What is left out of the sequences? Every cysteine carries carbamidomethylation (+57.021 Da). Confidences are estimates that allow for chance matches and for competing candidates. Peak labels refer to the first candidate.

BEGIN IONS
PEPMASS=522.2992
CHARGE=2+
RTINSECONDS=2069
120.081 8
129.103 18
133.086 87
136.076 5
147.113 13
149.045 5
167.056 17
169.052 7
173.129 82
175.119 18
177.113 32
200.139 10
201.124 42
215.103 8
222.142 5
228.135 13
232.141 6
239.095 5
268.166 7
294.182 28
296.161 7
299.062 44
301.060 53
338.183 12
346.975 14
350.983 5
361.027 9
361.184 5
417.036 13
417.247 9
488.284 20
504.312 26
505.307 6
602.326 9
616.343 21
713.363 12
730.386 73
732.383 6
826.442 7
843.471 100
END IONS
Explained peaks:
y1 +R	175.119
y3 +LE	417.247
y4 +A	488.284
y5 +Q	616.343
y6 +N	730.386
y7 +L	843.471
b2 +TV	201.124
y6-NH3	713.363
y7-NH3	826.442
a2	173.129
internal LN-CO	200.139
internal LN	228.135
Leading candidate: TVLNQALER, probability 0.99
Theoretical neutral mass: 1042.5771 Da
Precursor mass error: +6.5 ppm
Explained intensity: 47%
Bonds covered: 6 of 8
Stretches of unproven order: T1-V2, L7-E8

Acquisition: The specimen is from Homo sapiens. Digestion enzyme: trypsin. Fragmentation mode: HCD.